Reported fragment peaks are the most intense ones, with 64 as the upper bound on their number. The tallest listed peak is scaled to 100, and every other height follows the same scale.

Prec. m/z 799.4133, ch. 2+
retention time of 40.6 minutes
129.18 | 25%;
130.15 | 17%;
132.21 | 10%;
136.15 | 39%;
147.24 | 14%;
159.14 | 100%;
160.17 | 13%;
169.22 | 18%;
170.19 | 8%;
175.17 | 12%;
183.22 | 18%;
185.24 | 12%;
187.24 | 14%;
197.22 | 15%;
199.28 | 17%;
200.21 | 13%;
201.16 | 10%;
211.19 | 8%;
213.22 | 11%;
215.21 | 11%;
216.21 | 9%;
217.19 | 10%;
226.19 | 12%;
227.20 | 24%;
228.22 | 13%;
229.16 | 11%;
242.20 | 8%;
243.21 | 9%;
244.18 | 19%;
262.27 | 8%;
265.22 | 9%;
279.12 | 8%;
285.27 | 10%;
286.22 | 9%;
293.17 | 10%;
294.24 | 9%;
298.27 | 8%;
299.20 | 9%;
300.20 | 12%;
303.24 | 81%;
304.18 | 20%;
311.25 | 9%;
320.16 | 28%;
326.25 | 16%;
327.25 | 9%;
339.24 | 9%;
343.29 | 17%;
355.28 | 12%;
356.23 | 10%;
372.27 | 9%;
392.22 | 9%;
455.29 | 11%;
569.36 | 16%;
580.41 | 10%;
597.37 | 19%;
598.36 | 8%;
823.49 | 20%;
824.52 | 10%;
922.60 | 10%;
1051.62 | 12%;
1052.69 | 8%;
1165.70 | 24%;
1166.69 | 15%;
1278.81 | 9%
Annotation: 320.16 is y2 +WD, 242.20 is b2 +KL, 355.28 is b3 +L, 597.37 is b6 +GNA, 823.49 is b8 +PE, 922.60 is b9 +V, 1051.62 is b10 +E, 1165.70 is b11 +N, 1278.81 is b12 +I, 580.41 is b6-NH3, 569.36 is a6, 159.14 is imm. W, 598.36 is b6 isotope, 824.52 is b8 isotope, 1052.69 is b10 isotope, 1166.69 is b11 isotope
Assignment: KLLGNAPEVENIWD
Certainty: firm, 99%
Chemical formula: C72H112N18O23; Precursor error: -1.7 ppm; Intensity explained: 31%; Backbone bonds with an ion: 8 of 13; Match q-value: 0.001; From protein: Hexamerin 110 (Hex110, A0A7M6UMR7); Protein's organism: Apis mellifera

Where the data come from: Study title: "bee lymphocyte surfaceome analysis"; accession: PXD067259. Organism of origin: Apis mellifera. The study maps the cell surface proteome (surfaceome) of honey bee hemocytes to catalogue proteins that mediate immune cell interactions. Hemocytes were shaved with trypsin to release surface peptides, which were analysed by shotgun proteomics alongside transcriptomics. Sample conditions: material: hemocytes; extract: cell-surface tryptic shaving peptides. Cleavage enzyme: trypsin. Fragmentation was carried out by HCD, with Orbitrap Exploris 240 as the instrument. Fragments were measured at unit resolution, so match them within 0.5 m/z.